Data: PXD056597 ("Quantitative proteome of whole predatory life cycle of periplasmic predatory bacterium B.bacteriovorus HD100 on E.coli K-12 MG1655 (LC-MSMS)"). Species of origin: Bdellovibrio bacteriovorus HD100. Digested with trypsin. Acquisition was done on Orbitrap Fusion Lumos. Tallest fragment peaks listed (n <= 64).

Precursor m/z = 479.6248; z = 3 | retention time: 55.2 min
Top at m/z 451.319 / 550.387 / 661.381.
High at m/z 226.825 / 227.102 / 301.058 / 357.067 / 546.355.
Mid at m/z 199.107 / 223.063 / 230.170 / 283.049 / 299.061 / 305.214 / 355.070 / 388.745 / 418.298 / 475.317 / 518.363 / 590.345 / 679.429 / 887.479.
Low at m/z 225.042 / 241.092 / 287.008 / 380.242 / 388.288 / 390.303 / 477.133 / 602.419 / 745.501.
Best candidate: (+304.21)-LGADPEVK(+304.21)
Confidence: very strong
Molecular formula: C52[13C]14H111N11[15N]4O19
Calculated mass: 1435.8532 Da
Error: -0.4 ppm
Residues whose order the peaks leave open: none
Annotated peaks:
m/z 661.381: b4
m/z 451.319: y1
m/z 550.387: y2
m/z 227.102: internal-PE
m/z 546.355: b3
m/z 199.107: internal-PE-CO
m/z 418.298: b1
m/z 475.317: b2
m/z 305.214: cleaved tag
m/z 679.429: y3
m/z 887.479: b6
m/z 388.745: y4++
m/z 518.363: a3
m/z 390.303: a1